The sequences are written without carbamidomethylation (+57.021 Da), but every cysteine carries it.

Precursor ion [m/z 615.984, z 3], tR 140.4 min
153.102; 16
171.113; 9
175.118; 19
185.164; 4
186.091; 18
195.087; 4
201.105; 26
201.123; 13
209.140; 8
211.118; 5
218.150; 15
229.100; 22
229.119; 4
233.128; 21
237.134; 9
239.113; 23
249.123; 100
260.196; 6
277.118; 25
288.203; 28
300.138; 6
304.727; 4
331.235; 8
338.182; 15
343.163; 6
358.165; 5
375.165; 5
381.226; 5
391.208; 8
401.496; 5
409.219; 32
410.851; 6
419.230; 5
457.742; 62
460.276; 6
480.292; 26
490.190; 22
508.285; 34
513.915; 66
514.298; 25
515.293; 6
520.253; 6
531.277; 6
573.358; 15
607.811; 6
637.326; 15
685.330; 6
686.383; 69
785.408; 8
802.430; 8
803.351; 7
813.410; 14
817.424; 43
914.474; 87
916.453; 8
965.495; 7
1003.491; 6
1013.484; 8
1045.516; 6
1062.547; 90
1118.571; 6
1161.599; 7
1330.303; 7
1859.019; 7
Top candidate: FEGITHVPYNDLEALK - 99%
Modified residues: none; Calculated monoisotopic mass: 1844.9309 Da; Explained intensity: 32%; Taxon: Pseudomonas aeruginosa
Marked peaks: y2 at 260.196; y3 at 331.235; y4 at 460.276; y5 at 573.358; y7 at 802.430; y8 at 965.495; y9 at 1062.547; y10 at 1161.599; y14++ at 785.408; b2 at 277.118; b6 at 685.330; b6++ at 343.163; y9-NH3 at 1045.516; a2 at 249.123; internal-THV at 338.182; internal-PYN at 375.165; internal-GITH at 409.219; internal-PYND at 490.190

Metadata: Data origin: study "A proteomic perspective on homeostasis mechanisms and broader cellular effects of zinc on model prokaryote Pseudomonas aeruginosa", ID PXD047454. Species sampled: Pseudomonas aeruginosa PAO1. Recorded for this sample: material: cells; medium: M9 minimal medium; time: 16 h (mid-log phase). Enzyme used for proteolysis: trypsin. Mass spectrometer used: Q Exactive.